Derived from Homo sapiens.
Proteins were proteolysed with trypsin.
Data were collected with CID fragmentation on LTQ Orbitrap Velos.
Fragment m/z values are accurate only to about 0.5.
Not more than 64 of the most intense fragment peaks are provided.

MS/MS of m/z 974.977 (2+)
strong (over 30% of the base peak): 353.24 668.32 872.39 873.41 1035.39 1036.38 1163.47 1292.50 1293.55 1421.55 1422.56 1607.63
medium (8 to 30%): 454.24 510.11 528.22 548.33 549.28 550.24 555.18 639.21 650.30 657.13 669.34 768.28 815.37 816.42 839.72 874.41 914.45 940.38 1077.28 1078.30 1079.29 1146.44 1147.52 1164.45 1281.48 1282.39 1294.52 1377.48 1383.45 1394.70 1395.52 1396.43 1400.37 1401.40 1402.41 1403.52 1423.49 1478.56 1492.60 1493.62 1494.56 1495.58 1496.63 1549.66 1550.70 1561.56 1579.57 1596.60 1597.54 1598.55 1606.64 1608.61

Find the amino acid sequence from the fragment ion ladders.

In neutral form, the 2+ precursor at m/z 974.977 has a mass of 1947.939 Da.

From a start of water plus a proton (19.018), the y ions read from the C-terminal end:
y? 353.24: +334.22 = an unresolved gap
y? 454.24: +101.00 = T
y? 555.18: +100.94 = T
y? 668.32: +113.14 = L/I
y? 815.37: +147.05 = F
y? 872.39: +57.02 = G
y? 1035.39: +163.00 = Y
y? 1163.47: +128.08 = K/Q
y? 1292.50: +129.03 = E
y? 1421.55: +129.05 = E
y? 1492.60: +71.05 = A
y? 1549.66: +57.06 = G
y? 1606.64: +56.98 = G
From the end of the y ladder to the whole peptide (MH+): 342.31 = a gap that could be R + W

b ladder, starting at 1.007 for a proton, read from the N-terminus:
b? 528.22: +527.21 = an unresolved gap
b? 657.13: +128.91 = E
b? 1077.28: +420.15 = an unresolved gap
b? 1281.48: +204.20 = a gap that could be F + G, or G + M(+15.99)
b? 1495.58: +214.10 = a gap that could be D + V, or L/I + T
b? 1596.60: +101.02 = T
Last b -> MH+ - H2O (whole peptide): 334.34 = an unresolved gap

Combined: {342.31}GGAEE(K/Q)YGFLTT{334.22}. These steps give only the mass of each gap. Leu and Ile weigh the same, so both are written L.

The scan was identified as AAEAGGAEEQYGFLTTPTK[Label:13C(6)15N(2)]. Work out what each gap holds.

342.31 Da is AAEA, whose residues add up to 342.154.
334.22 Da is PTK[Label:13C(6)15N(2)], whose residues add up to 334.210.
Whole peptide: calculated 1947.931 Da, measured 1947.939.

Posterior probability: 0.99
Peak identities: 353.24 = y_3, 454.24 = y_4, 555.18 = y_5, 668.32 = y_6, 815.37 = y_7, 872.39 = y_8, 1035.39 = y_9, 1163.47 = y_10, 1292.50 = y_11, 1421.55 = y_12, 1492.60 = y_13, 1549.66 = y_14, 1606.64 = y_15, 528.22 = b_7, 657.13 = b_8, 1077.28 = b_11, 1281.48 = b_13, 1495.58 = b_15, 1596.60 = b_16, 650.30 = y_6-H2O, 1146.44 = y_10-NH3, 510.11 = b_7-H2O, 639.21 = b_8-H2O, 768.28 = b_9-H2O, 1377.48 = b_14-NH3, 1478.56 = b_15-NH3, 1579.57 = b_16-NH3, 669.34 = y_6+i, 816.42 = y_7+i, 873.41 = y_8+i, 1036.38 = y_9+i, 1078.30 = b_11+i, 1147.52 = y_10-NH3+i, 1164.45 = y_10+i, 1282.39 = b_13+i, 1493.62 = y_13+i, 1496.63 = b_15+i, 1550.70 = y_14+i, 1597.54 = b_16+i